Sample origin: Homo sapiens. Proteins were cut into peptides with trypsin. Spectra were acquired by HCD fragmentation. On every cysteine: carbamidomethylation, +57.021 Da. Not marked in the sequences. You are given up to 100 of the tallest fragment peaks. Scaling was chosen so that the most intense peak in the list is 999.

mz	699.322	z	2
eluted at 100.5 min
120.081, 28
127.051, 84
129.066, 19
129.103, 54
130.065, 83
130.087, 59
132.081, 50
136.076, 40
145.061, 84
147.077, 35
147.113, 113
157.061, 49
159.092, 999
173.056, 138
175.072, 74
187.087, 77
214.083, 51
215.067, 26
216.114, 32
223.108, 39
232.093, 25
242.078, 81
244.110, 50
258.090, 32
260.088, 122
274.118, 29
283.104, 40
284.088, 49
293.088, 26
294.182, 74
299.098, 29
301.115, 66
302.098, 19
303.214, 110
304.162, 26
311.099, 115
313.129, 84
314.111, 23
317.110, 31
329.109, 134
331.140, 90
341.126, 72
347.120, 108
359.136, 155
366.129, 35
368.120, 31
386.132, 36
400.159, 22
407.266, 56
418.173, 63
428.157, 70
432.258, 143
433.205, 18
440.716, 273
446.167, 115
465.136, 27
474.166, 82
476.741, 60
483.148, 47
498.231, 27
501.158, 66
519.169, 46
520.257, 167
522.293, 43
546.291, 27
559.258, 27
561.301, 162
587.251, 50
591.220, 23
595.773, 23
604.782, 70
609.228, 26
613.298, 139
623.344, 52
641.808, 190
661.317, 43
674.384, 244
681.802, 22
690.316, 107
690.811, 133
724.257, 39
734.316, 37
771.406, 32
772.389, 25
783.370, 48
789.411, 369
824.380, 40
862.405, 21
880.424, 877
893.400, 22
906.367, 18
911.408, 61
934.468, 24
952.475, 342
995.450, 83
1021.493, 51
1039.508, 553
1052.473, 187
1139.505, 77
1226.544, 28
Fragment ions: 147.113 y1 +K | 303.214 y2 +R | 432.258 y3 +E | 561.301 y4 +E | 674.384 y5 +I | 789.411 y6 +D | 952.475 y7 +Y | 476.741 y7++ | 1039.508 y8 +S | 520.257 y8++ | 613.298 y9++ +W | 641.808 y10++ +G | 173.056 b2 +N[Deamidated]G | 359.136 b3 +W | 446.167 b4 +S | 609.228 b5 +Y | 724.257 b6 +D | 129.103 y1-H2O | 130.087 y1-NH3 | 771.406 y6-H2O | 772.389 y6-NH3 | 934.468 y7-H2O | 1021.493 y8-H2O | 604.782 y9-NH3++ | 341.126 b3-H2O | 428.157 b4-H2O | 591.220 b5-H2O | 145.061 a2 | 331.140 a3 | 418.173 a4 | 690.316 parent-H2O++ | 690.811 parent-NH3++ | 216.114 internal GW-CO | 244.110 internal GW | 274.118 internal WS | 366.129 internal SYD | 136.076 Y immonium | 159.092 W immonium
Possible peptides:
* N[Deamidated]GWSYDIEERK (99%)
Modified residues: deamidation on N1
Calculated monoisotopic mass: 1396.6259 Da
Protein's organism: Homo sapiens
Neutral mass: 1396.629 Da
Apparently also in the isolation window: GDSSGDPCTDLFK, 2+, precursor 699.80. Ions: 260.088 b3 | 294.182 y2 | 347.120 b4 | 407.266 y3 | 519.169 b6 | 522.293 y4 | 623.344 y5 | 783.370 y6 | 880.424 y7 | 995.450 y8 | 1052.473 y9 | 1139.505 y10 | 1226.544 y11